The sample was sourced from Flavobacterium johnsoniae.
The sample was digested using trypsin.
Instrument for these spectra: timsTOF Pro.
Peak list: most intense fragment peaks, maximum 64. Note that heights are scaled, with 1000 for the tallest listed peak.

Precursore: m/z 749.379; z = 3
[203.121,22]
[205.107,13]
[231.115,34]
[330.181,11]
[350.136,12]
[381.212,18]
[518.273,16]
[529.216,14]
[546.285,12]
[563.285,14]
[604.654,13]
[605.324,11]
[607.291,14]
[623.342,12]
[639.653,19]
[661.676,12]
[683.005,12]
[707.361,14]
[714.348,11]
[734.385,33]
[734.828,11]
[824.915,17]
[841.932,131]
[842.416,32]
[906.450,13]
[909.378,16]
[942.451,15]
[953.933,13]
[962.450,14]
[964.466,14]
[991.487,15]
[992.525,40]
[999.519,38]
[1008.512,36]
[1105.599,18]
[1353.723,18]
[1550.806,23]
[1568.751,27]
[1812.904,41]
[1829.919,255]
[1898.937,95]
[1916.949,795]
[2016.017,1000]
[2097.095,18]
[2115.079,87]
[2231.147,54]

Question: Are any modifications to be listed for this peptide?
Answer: Modifications to report: none.

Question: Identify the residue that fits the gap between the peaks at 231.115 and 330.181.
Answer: That is a gap of 99.066, so it matches valine (V) (residue mass 99.068).

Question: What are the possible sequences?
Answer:
* MVVSFNTNTFITQRPEFSK (confidence 99%)

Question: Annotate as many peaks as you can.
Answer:
y17: 2016.017
y16: 1916.949
y15: 1829.919
y14 2+: 841.932
y16-H2O: 1898.937
y18: 2115.079
y15-NH3: 1812.904
y8: 992.525
y17-H2O 2+: 999.519
y17 2+: 1008.512
b2: 231.115
y12 2+: 734.385
y13-H2O: 1550.806
a2: 203.121
y16 3+: 639.653
y18-H2O: 2097.095
y11: 1353.723
y3: 381.212
y9: 1105.599
y15-H2O 2+: 906.450
b5-H2O: 546.285
b3: 330.181